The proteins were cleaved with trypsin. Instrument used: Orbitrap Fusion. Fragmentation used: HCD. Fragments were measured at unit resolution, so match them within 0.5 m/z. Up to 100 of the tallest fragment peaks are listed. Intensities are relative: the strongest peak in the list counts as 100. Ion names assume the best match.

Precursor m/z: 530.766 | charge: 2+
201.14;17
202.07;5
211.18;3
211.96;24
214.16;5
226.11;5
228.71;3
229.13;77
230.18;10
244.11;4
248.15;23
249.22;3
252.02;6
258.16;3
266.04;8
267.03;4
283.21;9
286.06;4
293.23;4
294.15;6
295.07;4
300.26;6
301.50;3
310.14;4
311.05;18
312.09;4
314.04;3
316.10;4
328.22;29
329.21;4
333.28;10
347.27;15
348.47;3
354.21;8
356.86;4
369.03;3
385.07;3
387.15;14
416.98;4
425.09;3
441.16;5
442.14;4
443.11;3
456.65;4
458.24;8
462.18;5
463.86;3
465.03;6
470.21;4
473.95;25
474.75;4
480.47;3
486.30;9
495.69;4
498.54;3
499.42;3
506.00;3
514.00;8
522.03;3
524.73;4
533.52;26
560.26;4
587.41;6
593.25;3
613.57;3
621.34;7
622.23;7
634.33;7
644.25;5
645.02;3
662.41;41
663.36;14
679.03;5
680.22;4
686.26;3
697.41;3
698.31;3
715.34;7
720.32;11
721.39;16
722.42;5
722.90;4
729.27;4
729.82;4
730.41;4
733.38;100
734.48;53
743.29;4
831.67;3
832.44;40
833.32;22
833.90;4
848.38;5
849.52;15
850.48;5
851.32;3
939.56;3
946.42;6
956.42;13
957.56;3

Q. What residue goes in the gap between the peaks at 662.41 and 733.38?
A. Gap 70.97: alanine (A), residue mass 71.04.

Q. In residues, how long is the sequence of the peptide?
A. 10 residues in total.

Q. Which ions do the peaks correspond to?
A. 248.15 y2; 347.27 y3; 533.52 y5; 662.41 y6; 733.38 y7; 832.44 y8; 946.42 y9; 473.95 y9++; 229.13 b2; 328.22 b3; 211.18 b2-H2O; 211.96 b2-NH3; 310.14 b3-H2O; 311.05 b3-NH3; 697.41 b7-NH3; 201.14 a2; 300.26 a3; 663.36 y6 13C; 734.48 y7 13C; 833.32 y8 13C

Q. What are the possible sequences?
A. NNVAEADVTK [very strong, 99%]

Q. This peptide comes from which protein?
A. Protein REDUCED CHLOROPLAST COVERAGE 3 (REC3, F4HZK4), residues 1151 to 1160 (other genes whose proteins hold it: 3).

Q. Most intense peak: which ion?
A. The peak at m/z 733.38 comes from y7, that is, the last 7 residues (AEADVTK), charge 1+.